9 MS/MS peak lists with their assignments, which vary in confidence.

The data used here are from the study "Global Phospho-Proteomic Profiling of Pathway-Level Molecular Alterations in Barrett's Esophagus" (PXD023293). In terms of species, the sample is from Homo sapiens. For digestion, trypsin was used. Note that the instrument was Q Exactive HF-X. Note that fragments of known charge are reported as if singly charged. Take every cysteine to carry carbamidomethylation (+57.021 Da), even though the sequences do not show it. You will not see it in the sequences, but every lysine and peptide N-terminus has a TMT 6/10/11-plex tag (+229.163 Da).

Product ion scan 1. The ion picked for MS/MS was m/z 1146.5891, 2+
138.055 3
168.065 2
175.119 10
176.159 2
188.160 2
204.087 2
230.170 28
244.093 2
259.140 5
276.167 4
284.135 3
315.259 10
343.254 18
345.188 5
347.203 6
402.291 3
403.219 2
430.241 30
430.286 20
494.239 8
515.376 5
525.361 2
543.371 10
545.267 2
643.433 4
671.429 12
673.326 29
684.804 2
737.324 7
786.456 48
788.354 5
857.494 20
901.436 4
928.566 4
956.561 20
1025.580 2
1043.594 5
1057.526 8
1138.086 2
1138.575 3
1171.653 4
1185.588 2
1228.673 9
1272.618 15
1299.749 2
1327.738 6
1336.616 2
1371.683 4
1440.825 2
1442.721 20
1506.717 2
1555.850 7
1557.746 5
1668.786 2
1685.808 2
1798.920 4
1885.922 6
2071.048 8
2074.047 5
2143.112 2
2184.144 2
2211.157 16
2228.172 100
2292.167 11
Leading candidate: LSLQDAVSQGVIDQDM(+15.99)ATR [99%]
Formula: C92[13C]4H163N26[15N]O35S
Precursor mass error: +0.3 ppm
Share of listed intensity explained: 72%
Source protein: Desmoplakin (DSP, P15924)
Residues: 2669-2687
Taxon: Homo sapiens
Marked peaks:
* 175.12 = y1
* 276.17 = y2
* 347.20 = y3
* 494.24 = y4
* 737.32 = y6
* 1336.62 = y12
* 1506.72 = y14
* 343.25 = b1
* 430.29 = b2
* 543.37 = b3
* 671.43 = b4
* 786.46 = b5
* 857.49 = b6
* 956.56 = b7
* 1043.59 = b8
* 1171.65 = b9
* 1228.67 = b10
* 1327.74 = b11
* 1440.83 = b12
* 1555.85 = b13
* 259.14 = y2-NH3
* 430.24 = y4-CH4SO
* 545.27 = y5-CH4SO
* 673.33 = y6-CH4SO
* 788.35 = y7-CH4SO
* 901.44 = y8-CH4SO
* 1057.53 = y10-CH4SO
* 1185.59 = y11-CH4SO
* 1272.62 = y12-CH4SO
* 1371.68 = y13-CH4SO
* 1442.72 = y14-CH4SO
* 1557.75 = y15-CH4SO
* 1685.81 = y16-CH4SO
* 1885.92 = y18-CH4SO
* 525.36 = b3-H2O
* 1025.58 = b8-H2O
* 315.26 = a1
* 402.29 = a2
* 515.38 = a3
* 643.43 = a4
* 928.57 = a7
* 1299.75 = a11
* 2292.17 = prec
* 244.09 = internal QD
* 230.17 = intact tag

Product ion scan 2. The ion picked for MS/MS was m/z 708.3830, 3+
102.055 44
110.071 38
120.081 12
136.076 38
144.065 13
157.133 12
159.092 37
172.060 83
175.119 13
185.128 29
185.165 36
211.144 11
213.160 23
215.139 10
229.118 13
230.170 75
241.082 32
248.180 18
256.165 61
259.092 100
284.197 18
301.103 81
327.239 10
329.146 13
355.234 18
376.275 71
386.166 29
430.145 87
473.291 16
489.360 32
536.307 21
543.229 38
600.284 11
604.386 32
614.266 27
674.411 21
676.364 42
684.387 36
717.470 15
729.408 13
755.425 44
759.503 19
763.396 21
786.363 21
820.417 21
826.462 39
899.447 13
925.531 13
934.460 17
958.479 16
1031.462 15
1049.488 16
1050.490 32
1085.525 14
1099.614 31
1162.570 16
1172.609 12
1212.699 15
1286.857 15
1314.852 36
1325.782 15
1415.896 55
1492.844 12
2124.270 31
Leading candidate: VGSPNAAVLWLWSSHNR [99%]
Formula: C94[13C]4H148N27[15N]O25
Precursor mass error: -0.2 ppm
Share of listed intensity explained: 20%
Source protein: Sulfhydryl oxidase 1 (QSOX1, O00391)
Residues: 467-483
Taxon: Homo sapiens
Marked peaks:
* 175.12 = y1
* 600.28 = y5
* 786.36 = y6
* 899.45 = y7
* 1085.53 = y8
* 473.29 = b3
* 684.39 = b5
* 755.43 = b6
* 826.46 = b7
* 925.53 = b8
* 110.07 = Imm-H
* 159.09 = Imm-W
* 230.17 = intact tag

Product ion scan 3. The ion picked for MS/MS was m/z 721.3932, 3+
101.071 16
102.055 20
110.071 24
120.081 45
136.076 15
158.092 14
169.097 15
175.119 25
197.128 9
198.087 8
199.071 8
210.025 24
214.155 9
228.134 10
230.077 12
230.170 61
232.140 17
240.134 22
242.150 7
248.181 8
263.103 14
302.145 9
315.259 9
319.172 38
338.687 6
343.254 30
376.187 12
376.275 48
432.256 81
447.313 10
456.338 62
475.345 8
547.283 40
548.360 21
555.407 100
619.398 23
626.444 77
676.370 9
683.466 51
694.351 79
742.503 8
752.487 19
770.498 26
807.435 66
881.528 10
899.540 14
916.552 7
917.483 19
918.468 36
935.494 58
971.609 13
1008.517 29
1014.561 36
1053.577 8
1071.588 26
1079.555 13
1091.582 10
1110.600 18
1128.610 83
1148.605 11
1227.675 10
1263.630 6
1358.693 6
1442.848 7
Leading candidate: LLVAGSEDGGVQLFDISGR [99%]
Formula: C92[13C]4H157N24[15N]O31
Precursor mass error: -0.2 ppm
Share of listed intensity explained: 80%
Source protein: U3 small nucleolar RNA-associated protein 15 homolog (UTP15, Q8TED0)
Residues: 94-112
Taxon: Homo sapiens
Marked peaks:
* 175.12 = y1
* 232.14 = y2
* 319.17 = y3
* 432.26 = y4
* 547.28 = y5
* 694.35 = y6
* 807.44 = y7
* 935.49 = y8
* 1091.58 = y10
* 1148.61 = y11
* 1263.63 = y12
* 343.25 = b1
* 456.34 = b2
* 555.41 = b3
* 626.44 = b4
* 683.47 = b5
* 770.50 = b6
* 899.54 = b7
* 1014.56 = b8
* 1071.59 = b9
* 1128.61 = b10
* 1227.68 = b11
* 158.09 = y1-NH3
* 302.15 = y3-NH3
* 917.48 = y8-H2O
* 918.47 = y8-NH3
* 752.49 = b6-H2O
* 881.53 = b7-H2O
* 1053.58 = b9-H2O
* 1110.60 = b10-H2O
* 315.26 = a1
* 742.50 = a6
* 214.16 = internal QL-CO
* 228.13 = internal VQ
* 230.08 = internal DGG
* 242.15 = internal QL
* 263.10 = internal FD
* 376.19 = internal LFD
* 101.07 = Imm-Q
* 102.06 = Imm-E
* 120.08 = Imm-F
* 230.17 = intact tag

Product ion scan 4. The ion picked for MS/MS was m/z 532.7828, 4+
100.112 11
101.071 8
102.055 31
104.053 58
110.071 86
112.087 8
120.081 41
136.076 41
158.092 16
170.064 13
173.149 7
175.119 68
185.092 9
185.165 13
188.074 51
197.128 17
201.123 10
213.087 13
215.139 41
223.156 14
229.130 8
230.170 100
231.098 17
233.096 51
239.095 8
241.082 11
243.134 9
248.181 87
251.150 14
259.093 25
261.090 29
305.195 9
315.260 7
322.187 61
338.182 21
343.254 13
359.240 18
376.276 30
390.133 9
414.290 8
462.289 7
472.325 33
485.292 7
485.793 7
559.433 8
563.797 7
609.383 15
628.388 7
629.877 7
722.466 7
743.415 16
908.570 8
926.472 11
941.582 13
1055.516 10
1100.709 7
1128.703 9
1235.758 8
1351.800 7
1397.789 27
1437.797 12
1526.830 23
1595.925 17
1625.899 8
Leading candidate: MEEIVEGCTGALHILAR [90%]
Formula: C88[13C]4H155N24[15N]O28S2
Precursor mass error: +0.1 ppm
Share of listed intensity explained: 38%
Marked peaks:
* 175.12 = y1
* 359.24 = y3
* 472.33 = y4
* 609.38 = y5
* 305.20 = y5++
* 722.47 = y6
* 158.09 = y1-NH3
* 229.13 = y2-NH3
* 322.19 = internal ALH
* 102.06 = Imm-E
* 104.05 = Imm-M
* 110.07 = Imm-H
* 112.09 = Imm-R-NH3
* 230.17 = intact tag

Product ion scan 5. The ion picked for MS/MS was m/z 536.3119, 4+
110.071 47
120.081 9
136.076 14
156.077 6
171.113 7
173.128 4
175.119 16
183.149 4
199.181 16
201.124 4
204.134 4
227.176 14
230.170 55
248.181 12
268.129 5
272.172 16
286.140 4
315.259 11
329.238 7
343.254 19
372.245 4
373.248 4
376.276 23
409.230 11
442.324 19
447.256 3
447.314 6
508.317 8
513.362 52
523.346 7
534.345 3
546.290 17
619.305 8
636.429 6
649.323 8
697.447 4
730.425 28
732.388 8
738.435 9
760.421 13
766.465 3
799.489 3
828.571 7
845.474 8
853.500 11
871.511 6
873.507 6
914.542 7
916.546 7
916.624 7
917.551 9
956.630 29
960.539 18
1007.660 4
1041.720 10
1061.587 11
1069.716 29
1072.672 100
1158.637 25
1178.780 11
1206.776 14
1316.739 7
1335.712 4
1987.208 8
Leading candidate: VIAPSSSLPTSLTIHHPR [99%]
Formula: C93[13C]4H161N26[15N]O27
Precursor mass error: +1.2 ppm
Share of listed intensity explained: 40%
Source protein: Desmoglein-1 (DSG1, Q02413)
Residues: 898-915
Taxon: Homo sapiens
Marked peaks:
* 175.12 = y1
* 272.17 = y2
* 409.23 = y3
* 546.29 = y4
* 760.42 = y6
* 873.51 = y7
* 960.54 = y8
* 1061.59 = y9
* 1158.64 = y10
* 329.24 = b1
* 442.32 = b2
* 513.36 = b3
* 697.45 = b5
* 871.51 = b7
* 766.47 = b6-H2O
* 853.50 = b7-H2O
* 268.13 = internal PTS-H2O
* 286.14 = internal PTS
* 110.07 = Imm-H
* 230.17 = intact tag

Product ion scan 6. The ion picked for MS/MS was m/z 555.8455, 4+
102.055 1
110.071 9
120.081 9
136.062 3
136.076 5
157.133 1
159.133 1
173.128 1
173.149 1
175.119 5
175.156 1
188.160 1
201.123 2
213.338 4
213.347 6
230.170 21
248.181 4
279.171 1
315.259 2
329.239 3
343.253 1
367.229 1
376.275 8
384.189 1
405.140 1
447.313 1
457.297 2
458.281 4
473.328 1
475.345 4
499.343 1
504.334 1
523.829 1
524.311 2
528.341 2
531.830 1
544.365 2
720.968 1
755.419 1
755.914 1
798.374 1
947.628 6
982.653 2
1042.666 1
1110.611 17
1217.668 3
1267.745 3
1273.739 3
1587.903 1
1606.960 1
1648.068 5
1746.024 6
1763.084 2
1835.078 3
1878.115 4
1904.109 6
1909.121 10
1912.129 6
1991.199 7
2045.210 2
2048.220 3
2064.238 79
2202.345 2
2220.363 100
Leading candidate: LDETIKDKDVK [90%]
Formula: C88[13C]16H178N18[15N]4O29
Precursor mass error: -0.9 ppm
Share of listed intensity explained: 41%
Source protein: N-alpha-acetyltransferase 16, NatA auxiliary subunit (NAA16, Q6N069)
Residues: 789-799
Taxon: Homo sapiens
Marked peaks:
* 376.28 = y1
* 475.35 = y2
* 947.63 = y4
* 531.83 = y5++
* 1763.08 = y9
* 1878.12 = y10
* 343.25 = b1
* 458.28 = b2
* 1273.74 = b7
* 1746.02 = b9
* 315.26 = a1
* 2220.36 = prec
* 102.06 = Imm-E
* 230.17 = intact tag

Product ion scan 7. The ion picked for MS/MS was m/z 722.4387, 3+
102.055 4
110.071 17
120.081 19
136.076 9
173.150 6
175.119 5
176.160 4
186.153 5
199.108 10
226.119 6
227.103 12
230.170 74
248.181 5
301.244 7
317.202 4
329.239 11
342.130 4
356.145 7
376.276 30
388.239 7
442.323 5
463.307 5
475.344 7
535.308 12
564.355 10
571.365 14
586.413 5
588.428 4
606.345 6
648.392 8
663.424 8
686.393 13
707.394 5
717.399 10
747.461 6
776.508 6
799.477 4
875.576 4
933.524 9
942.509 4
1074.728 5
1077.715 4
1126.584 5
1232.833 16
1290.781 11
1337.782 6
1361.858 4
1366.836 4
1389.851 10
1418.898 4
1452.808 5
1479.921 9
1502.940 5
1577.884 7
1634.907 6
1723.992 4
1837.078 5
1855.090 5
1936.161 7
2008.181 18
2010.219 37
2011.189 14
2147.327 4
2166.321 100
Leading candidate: VIEDIYEKEIVK [99%]
Formula: C92[13C]12H172N17[15N]3O28
Precursor mass error: -1.0 ppm
Share of listed intensity explained: 32%
Source protein: RNA helicase aquarius (AQR, O60306)
Residues: 45-56
Taxon: Homo sapiens
Marked peaks:
* 376.28 = y1
* 475.34 = y2
* 588.43 = y3
* 1074.73 = y5
* 1366.84 = y7
* 1479.92 = y8
* 1723.99 = y10
* 1837.08 = y11
* 329.24 = b1
* 442.32 = b2
* 571.37 = b3
* 686.39 = b4
* 799.48 = b5
* 1577.88 = b9
* 301.24 = a1
* 102.06 = Imm-E
* 136.08 = Imm-Y
* 230.17 = intact tag

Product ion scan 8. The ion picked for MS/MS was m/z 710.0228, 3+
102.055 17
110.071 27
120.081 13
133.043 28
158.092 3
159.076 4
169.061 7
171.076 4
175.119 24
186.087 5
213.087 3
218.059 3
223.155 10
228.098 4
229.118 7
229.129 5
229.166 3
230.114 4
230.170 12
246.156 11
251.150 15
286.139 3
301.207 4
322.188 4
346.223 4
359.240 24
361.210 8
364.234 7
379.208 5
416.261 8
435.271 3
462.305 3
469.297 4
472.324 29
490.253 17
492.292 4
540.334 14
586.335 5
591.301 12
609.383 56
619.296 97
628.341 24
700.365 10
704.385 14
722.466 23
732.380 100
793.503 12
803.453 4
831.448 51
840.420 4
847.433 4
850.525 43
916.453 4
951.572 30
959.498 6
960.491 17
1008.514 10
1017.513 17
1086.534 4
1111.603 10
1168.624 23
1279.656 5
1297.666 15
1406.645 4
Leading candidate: APAACFCIPAPDPDAVAR [90%]
Formula: C90[13C]4H147N24[15N]O27S2
Precursor mass error: +1.0 ppm
Share of listed intensity explained: 19%
Source protein: Envoplakin (EVPL, Q92817)
Residues: 460-477
Taxon: Homo sapiens
Marked peaks:
* 175.12 = y1
* 246.16 = y2
* 416.26 = y4
* 628.34 = y6
* 840.42 = y8
* 1008.51 = y10
* 301.21 = b1
* 469.30 = b3
* 540.33 = b4
* 700.37 = b5
* 847.43 = b6
* 158.09 = y1-NH3
* 229.13 = y2-NH3
* 120.08 = Imm-F
* 133.04 = Imm-C(cam)
* 230.17 = intact tag

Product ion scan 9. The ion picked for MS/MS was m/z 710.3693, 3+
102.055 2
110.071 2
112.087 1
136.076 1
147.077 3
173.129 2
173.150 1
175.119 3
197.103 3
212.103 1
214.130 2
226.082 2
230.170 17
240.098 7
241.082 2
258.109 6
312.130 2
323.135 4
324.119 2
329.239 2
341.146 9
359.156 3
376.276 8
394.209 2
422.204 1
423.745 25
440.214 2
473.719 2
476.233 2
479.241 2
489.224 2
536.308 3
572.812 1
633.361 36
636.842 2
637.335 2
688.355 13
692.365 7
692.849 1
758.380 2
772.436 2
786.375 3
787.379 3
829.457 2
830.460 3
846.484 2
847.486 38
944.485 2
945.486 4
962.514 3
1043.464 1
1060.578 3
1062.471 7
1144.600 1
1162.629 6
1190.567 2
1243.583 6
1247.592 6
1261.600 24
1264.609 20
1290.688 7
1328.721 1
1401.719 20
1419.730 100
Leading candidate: WMFETRPLDSM(+15.99)NK [55%] or WM(+15.99)FETRPLDSMNK [5%]
Positional isomers that this scan does not fully resolve.
Marked peaks for the leading candidate:
* 376.28 = y1
* 1290.69 = b8
* 636.84 = b8-H2O++
* 637.34 = b8-NH3++
* 102.06 = Imm-E
* 112.09 = Imm-R-NH3
* 230.17 = intact tag